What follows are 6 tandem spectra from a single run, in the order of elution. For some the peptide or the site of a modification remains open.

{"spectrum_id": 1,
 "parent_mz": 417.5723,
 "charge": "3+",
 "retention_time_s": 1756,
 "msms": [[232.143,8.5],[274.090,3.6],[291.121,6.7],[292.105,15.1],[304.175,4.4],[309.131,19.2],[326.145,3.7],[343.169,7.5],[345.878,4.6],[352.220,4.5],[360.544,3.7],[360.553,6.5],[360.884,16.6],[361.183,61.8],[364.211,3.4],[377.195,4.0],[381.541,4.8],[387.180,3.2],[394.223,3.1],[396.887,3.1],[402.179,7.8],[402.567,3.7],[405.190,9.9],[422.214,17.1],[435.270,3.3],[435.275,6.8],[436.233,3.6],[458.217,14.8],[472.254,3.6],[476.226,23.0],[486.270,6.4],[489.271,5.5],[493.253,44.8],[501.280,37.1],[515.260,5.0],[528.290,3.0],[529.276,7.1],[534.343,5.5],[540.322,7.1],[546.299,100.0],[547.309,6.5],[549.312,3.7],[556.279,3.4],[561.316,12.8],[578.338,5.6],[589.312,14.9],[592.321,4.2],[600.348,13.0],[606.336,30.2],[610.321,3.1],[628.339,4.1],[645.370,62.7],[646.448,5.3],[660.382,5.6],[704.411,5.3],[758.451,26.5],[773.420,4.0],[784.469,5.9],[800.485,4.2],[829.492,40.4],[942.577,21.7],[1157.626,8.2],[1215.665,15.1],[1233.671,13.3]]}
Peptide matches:
#1 GNHIALVK[Carbamidomethyl]EGR (confidence 75%)
Neutral mass: 1249.695 Da
Interpreted peaks: 546.30 = y4, 645.37 = y5, 361.18 = y3, 493.25 = b5, 829.49 = y7, 501.28 = b9-H2O^2, 606.34 = b6, 758.45 = y6, 476.23 = b5-NH3, 942.58 = y8, 309.13 = b3, 422.21 = b4, 292.11 = b3-NH3, 589.31 = b6-NH3, 405.19 = b4-NH3, 232.14 = y2, 343.17 = y3-H2O, 529.28 = y4-NH3, 540.32 = y9^2, 291.12 = b3-H2O, 578.34 = a6, 628.34 = y5-NH3, 436.23 = int NHIA, 435.27 = int HIAL, 394.22 = a4, 528.29 = y4-H2O

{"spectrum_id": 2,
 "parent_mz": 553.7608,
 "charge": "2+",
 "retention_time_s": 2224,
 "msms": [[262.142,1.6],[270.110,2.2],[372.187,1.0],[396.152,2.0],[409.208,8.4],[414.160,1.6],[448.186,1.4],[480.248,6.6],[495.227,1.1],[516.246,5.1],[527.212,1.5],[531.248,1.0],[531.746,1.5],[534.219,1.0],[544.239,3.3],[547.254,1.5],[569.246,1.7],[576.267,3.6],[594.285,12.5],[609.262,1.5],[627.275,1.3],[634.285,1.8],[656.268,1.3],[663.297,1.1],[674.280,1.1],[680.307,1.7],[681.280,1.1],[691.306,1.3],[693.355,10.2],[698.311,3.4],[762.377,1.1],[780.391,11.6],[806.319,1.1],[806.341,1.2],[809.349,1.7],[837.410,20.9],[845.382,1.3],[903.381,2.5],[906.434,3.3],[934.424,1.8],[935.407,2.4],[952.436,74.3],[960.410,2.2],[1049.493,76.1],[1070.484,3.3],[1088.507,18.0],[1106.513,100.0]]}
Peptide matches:
#1 GPN[Deamidated]GSVNAFDK (confidence 99%)
Explained intensity: 87%
Neutral mass: 1105.507 Da
Order not shown by the fragments: none
Interpreted peaks: 1106.51 = prec, 1049.49 = y10, 952.44 = y9, 837.41 = y8, 594.29 = y5, 780.39 = y7, 693.36 = y6, 409.21 = y3, 480.25 = y4, 516.25 = y10-H2O^2, 698.31 = b8, 935.41 = y9-NH3, 960.41 = b10, 270.11 = b3, 396.15 = b5-H2O, 934.42 = y9-H2O, 680.31 = b8-H2O, 262.14 = y2, 414.16 = b5, 609.26 = b7-H2O, 448.19 = int NAFD, 627.28 = b7, 845.38 = b9, 681.28 = b8-NH3, 495.23 = b6-H2O, 762.38 = y7-H2O, 372.19 = int SVNA

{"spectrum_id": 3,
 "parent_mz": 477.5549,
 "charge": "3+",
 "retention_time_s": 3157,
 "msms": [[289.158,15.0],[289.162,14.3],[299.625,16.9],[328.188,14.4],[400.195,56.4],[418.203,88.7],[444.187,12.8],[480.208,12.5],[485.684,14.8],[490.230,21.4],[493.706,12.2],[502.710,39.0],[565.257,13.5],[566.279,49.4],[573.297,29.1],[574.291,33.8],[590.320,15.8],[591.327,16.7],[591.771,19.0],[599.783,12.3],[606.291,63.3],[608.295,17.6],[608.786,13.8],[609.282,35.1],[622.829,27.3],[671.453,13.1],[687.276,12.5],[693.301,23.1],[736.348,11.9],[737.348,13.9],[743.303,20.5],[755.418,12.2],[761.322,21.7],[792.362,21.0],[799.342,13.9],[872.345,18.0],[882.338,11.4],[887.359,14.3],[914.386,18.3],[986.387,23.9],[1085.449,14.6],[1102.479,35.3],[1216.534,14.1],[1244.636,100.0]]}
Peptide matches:
#1 DVLVNEYGVEGGR + an aluminium ion in place of three protons (+23.958 Da) (site open) (confidence 90%)
Neutral mass: 1429.643 Da
Interpreted peaks: 418.20 = y4, 400.20 = y4-H2O, 502.71 = y9^2, 574.29 = y6, 986.39 = y9-H2O, 914.39 = b8, 872.35 = y8-H2O, 1085.45 = y10-H2O, 328.19 = b3, 289.16 = y3, 1216.53 = y11, 737.35 = y7, 608.79 = y11^2, 599.78 = y11-H2O^2, 493.71 = y9-H2O^2

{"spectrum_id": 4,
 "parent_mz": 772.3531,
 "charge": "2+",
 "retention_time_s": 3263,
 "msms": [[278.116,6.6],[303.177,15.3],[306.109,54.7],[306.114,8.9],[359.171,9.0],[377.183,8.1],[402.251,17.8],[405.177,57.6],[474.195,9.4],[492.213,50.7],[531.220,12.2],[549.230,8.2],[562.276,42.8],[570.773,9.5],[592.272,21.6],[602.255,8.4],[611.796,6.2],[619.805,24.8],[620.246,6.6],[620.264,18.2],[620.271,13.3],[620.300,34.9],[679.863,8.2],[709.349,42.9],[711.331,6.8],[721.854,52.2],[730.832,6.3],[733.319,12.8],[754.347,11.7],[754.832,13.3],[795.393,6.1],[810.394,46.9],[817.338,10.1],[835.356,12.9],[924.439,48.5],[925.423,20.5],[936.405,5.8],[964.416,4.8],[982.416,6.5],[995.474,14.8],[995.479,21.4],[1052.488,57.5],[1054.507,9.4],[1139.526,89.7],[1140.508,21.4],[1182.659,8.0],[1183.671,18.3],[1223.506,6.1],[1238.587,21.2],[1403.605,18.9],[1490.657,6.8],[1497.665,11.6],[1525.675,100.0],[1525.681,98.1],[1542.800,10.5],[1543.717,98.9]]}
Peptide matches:
#1 SW[Dioxidation]VSGANTFC[Carbamidomethyl]VQR (confidence 90%)
Explained intensity: 52%
Neutral mass: 1542.692 Da
Order not shown by the fragments: S1-W2, Q12-R13
Interpreted peaks: 1139.53 = y10, 405.18 = b3, 1052.49 = y9, 306.11 = b2, 492.21 = b4, 924.44 = y7, 810.39 = y6, 709.35 = y5, 562.28 = y4, 619.81 = y11^2, 592.27 = a6, 1238.59 = y11, 620.26 = b6, 402.25 = y3, 303.18 = y2, 995.47 = y8, 835.36 = b8, 531.22 = b5-H2O, 817.34 = b8-H2O, 474.20 = b4-H2O, 602.26 = b6-H2O, 549.23 = b5, 377.18 = a3, 278.12 = a2, 982.42 = b9, 1223.51 = b11-H2O, 964.42 = b9-H2O

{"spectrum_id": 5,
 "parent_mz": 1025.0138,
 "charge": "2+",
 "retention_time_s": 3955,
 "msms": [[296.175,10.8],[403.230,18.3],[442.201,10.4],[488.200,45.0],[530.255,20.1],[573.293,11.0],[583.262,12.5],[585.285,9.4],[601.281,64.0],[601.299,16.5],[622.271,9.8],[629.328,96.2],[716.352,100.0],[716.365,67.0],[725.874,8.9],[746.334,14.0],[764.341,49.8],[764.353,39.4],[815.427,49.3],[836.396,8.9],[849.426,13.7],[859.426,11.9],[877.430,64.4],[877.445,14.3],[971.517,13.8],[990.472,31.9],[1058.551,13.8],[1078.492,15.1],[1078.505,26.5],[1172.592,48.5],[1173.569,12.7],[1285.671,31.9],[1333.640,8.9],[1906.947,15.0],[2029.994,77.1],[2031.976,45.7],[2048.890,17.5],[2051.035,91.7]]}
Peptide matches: no reliable match
Neutral mass: 2048.013 Da

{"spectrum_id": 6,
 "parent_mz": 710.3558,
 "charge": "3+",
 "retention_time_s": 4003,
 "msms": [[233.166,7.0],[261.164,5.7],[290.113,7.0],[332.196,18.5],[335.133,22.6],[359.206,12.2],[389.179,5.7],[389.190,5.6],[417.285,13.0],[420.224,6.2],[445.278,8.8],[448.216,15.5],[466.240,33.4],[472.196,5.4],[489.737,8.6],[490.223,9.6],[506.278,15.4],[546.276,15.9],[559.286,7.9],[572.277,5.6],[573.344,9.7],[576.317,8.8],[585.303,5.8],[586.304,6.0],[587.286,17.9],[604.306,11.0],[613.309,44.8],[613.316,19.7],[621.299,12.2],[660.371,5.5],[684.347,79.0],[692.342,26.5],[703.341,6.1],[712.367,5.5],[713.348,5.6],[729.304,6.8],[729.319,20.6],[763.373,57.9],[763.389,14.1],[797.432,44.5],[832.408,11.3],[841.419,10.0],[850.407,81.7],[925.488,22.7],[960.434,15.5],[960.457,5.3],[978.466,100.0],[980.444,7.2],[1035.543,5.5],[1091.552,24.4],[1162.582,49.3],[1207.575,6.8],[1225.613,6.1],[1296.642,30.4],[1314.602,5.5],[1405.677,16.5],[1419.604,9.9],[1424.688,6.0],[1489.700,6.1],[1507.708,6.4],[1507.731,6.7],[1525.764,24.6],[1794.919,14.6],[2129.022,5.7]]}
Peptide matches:
#1 GNYIGVTQAN[Deamidated]GQQLAFYQR (confidence 95%)
Explained intensity: 43%
Neutral mass: 2128.046 Da
Order not shown by the fragments: G1-Y3, G5-V6, N10-Q12, Y17-R19
Interpreted peaks: 684.35 = y5, 763.37 = y13^2, 613.31 = y4, 797.43 = y6, 466.24 = y3, 1296.64 = y11, 925.49 = y7, 335.13 = b3, 332.20 = int LAF, 587.29 = b6-NH3, 448.22 = b4, 1794.92 = y16, 832.41 = y15-H2O^2, 604.31 = b6, 841.42 = y15^2, 576.32 = a6, 1507.73 = y13-H2O, 420.22 = a4, 1225.61 = y10, 586.30 = b6-H2O, 1424.69 = y12, 1314.60 = b13-H2O

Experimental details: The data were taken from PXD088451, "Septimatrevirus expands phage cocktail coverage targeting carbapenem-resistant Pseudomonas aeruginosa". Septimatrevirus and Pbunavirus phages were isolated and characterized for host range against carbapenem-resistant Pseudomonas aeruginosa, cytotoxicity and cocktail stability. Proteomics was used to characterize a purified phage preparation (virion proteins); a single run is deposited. Proteins were cut into peptides with trypsin. MS used: timsTOF HT.